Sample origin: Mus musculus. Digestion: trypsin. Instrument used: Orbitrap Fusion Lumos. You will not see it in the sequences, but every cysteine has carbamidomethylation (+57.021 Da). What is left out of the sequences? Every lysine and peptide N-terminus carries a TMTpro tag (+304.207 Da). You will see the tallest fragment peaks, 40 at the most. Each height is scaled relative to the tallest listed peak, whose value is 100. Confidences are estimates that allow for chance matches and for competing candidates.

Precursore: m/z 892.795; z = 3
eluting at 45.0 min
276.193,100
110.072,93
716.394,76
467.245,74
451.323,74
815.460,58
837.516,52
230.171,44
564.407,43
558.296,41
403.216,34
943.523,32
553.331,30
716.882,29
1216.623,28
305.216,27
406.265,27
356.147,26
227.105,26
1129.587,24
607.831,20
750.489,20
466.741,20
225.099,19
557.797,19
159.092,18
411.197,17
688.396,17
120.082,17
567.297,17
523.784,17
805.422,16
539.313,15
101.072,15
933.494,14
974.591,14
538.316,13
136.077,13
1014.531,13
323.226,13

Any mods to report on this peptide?
No modification to report.

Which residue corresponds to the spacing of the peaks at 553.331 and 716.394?
They sit 163.063 apart, and that matches tyrosine (Y) (residue mass 163.063).

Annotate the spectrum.
- 451.323: y1
- 564.407: y2
- 750.489: y3
- 837.516: y4
- 974.591: y5
- 406.265: b1
- 553.331: b2
- 716.394: b3
- 815.460: b4
- 943.523: b5
- 1129.587: b7
- 1216.623: b8
- 688.396: a3
- 225.099: int(HS)
- 227.105: int(PE)
- 356.147: int(PEE)
- 101.072: immonium Q
- 110.072: immonium H
- 120.082: immonium F
- 136.077: immonium Y
- 159.092: immonium W
- 305.216: intact tag

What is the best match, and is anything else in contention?
TFYVQADSPEEMHSWIK
Assignment confidence: 0.99
Could also be: none close

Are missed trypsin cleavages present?
Zero missed sites.

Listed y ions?
y1, y2, y3, y4 and y5.

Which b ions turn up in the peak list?
b1, b2, b3, b4, b5, b7 and b8.